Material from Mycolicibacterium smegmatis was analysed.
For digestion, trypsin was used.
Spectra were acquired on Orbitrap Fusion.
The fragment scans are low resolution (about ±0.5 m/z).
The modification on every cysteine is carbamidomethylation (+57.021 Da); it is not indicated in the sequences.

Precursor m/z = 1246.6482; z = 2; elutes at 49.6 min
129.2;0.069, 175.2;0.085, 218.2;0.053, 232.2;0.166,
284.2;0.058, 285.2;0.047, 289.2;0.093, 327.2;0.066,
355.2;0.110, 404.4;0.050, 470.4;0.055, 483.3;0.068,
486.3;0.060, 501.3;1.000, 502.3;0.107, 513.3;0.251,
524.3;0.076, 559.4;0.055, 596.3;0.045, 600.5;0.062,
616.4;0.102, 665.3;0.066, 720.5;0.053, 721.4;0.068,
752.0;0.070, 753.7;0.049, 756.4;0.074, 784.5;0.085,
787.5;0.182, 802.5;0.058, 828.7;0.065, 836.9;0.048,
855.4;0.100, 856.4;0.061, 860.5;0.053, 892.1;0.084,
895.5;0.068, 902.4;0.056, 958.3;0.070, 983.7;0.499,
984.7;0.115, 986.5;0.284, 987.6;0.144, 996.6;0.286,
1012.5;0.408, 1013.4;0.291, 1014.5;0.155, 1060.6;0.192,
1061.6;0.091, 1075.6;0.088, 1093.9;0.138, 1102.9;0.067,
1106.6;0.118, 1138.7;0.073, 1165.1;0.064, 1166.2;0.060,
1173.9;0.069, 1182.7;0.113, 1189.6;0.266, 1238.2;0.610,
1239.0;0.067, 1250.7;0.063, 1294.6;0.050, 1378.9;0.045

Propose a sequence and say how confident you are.
QRLDSALAKPAVQQPSWDPDAAK (prob. 98%)

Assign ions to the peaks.
y1-H2O = 129.2 | y2 = 218.2 | b2 = 285.2 | y3 = 289.2 | y4 = 404.4 | y5-H2O = 483.3 | y5 = 501.3 | y5 13C = 502.3 | b4 = 513.3 | b5 = 600.5 | y6 = 616.4 | a7 = 756.4 | b7 = 784.5 | y7 = 802.5 | b8 or y16++ = 855.4 | b9 = 983.7 | b9 13C = 984.7 | y9 = 986.5 | y9 13C = 987.6 | b18++ = 996.6 | y22++ = 1182.7 | b12 = 1250.7 | b13 = 1378.9

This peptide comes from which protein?
Phospho-2-dehydro-3-deoxyheptonate aldolase AroG (aroG, A0R033), residues 24 to 46.

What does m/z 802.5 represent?
Identity of m/z 802.5: y7 - the last 7 residues (WDPDAAK), charge 1+.

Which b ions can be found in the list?
b2, b4, b5, b7, b9, b12, b13 and b18.

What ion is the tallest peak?
At m/z 501.3: y5, corresponding to the last 5 residues (PDAAK), charge 1+.